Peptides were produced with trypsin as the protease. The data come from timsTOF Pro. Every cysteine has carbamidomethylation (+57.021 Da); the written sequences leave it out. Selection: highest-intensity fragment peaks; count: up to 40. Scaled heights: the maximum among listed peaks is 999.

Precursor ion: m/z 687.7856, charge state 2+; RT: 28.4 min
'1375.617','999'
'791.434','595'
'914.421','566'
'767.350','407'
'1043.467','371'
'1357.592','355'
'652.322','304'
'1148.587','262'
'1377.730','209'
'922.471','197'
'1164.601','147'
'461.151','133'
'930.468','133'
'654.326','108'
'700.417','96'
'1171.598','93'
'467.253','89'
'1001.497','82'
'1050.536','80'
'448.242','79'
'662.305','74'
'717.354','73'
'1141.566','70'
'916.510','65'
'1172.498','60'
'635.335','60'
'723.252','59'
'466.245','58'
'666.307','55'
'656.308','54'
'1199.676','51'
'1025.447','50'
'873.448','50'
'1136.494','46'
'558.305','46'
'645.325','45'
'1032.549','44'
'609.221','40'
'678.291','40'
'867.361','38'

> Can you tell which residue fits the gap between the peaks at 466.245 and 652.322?
The two peaks differ by 186.077; this matches tryptophan (W), residue mass 186.079.

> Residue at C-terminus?
Arginine, written R.

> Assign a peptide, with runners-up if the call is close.
DSEQ[+0.9840]FDWYQR
Reliability: 0.99

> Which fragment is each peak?
461.151 = b4, 466.245 = y3, 652.322 = y4, 723.252 = b6, 767.350 = y5, 914.421 = y6, 1025.447 = y7-H2O, 1043.467 = y7, 1172.498 = y8

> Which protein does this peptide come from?
Methyltransferase protein 13 (AM587_10002825, W2HLM7), residues 17 to 26.

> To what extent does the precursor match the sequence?
Error in ppm: +3.1 (calculated m/z 687.7835).

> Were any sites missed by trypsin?
No missed sites.

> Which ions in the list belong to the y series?
y3, y4, y5, y6, y7 and y8.